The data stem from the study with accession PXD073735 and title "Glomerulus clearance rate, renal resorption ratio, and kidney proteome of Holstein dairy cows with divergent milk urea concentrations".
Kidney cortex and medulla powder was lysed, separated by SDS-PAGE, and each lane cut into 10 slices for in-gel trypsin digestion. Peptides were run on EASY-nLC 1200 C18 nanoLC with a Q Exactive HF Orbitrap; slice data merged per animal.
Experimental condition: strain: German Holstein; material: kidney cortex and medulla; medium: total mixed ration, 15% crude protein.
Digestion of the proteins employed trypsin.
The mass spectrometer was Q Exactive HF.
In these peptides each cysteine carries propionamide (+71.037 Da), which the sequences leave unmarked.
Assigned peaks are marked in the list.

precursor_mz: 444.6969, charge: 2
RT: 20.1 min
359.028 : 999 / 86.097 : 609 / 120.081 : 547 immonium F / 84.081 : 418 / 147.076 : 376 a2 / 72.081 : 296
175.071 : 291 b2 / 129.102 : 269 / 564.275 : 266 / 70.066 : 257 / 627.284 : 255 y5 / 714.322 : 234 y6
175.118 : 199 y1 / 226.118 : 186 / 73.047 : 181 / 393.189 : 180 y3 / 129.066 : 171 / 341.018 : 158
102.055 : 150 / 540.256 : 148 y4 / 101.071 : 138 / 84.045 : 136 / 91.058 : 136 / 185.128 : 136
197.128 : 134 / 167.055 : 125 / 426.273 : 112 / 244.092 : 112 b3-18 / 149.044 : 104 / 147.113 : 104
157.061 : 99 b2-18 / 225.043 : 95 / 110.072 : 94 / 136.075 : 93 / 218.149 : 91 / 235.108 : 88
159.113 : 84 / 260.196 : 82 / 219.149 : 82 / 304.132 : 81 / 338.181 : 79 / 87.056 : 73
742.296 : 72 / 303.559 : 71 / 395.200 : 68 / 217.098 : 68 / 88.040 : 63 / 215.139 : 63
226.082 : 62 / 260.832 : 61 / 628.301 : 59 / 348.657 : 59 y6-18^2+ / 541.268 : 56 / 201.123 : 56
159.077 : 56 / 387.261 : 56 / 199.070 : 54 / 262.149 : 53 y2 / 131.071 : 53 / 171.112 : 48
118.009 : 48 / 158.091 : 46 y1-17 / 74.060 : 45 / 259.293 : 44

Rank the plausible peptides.
  SSSSFMSR (0.99)

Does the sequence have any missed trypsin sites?
There are none.

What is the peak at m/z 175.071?
The signal at m/z 175.071 is annotated b2: the first 2 residues (SS), charge 1+.

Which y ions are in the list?
y1, y2, y3, y4, y5 and y6.